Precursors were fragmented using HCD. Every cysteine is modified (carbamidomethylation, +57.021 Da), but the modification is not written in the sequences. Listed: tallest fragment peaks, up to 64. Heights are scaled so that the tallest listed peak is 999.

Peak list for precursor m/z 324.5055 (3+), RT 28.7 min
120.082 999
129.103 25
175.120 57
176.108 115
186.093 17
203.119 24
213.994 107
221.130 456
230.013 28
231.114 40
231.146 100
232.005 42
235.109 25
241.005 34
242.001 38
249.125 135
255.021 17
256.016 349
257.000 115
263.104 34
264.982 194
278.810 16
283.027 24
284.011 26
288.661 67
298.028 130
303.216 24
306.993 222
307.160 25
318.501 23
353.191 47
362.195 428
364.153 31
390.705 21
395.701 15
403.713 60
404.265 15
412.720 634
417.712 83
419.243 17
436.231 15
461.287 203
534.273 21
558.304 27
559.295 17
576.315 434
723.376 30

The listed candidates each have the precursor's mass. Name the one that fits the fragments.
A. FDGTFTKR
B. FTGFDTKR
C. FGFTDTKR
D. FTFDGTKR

D
Series b and y, matched ions: 5 for A, 7 for B, 4 for C and 10 for D.

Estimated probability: 99%
Peaks accounted for: 120.082 [immonium F], 412.720 [y(7)²⁺], 221.130 [a(2)], 576.315 [y(5)], 362.195 [y(6)²⁺], 461.287 [y(4)], 249.125 [b(2)], 231.146 [y(4)²⁺], 288.661 [y(5)²⁺], 403.713 [y(7)-H2O²⁺], 175.120 [y(1)], 353.191 [y(6)-H2O²⁺], 231.114 [b(2)-H2O], 263.104 [internal-FD], 364.153 [internal-TFD], 558.304 [y(5)-H2O], 235.109 [internal-FD-CO], 303.216 [y(2)], 318.501 [precursor-H2O³⁺], 404.265 [y(3)]